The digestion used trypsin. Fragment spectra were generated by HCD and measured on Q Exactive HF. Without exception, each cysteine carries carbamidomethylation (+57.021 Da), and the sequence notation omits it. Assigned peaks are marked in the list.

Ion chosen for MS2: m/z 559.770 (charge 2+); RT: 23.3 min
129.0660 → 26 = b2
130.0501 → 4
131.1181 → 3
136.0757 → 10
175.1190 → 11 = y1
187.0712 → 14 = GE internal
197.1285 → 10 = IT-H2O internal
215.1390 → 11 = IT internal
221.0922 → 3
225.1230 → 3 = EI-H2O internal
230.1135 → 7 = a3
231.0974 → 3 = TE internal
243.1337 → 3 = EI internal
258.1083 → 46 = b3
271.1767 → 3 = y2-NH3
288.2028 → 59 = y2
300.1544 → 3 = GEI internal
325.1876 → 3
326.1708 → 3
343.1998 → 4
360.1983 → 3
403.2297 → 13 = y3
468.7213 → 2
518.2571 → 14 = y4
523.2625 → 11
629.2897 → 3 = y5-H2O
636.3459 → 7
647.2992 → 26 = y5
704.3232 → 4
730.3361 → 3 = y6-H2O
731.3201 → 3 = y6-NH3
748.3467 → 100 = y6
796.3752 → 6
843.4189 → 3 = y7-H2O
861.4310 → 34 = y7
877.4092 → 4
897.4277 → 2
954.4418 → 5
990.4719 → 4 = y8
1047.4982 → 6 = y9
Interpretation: AGEITEDDLR (99%)
PTMs: none
Chemical formula: C45H75N13O20
Monoisotopic mass: 1117.5251 Da
Precursor neutral mass: 1117.525 Da
Stretches of unproven order: none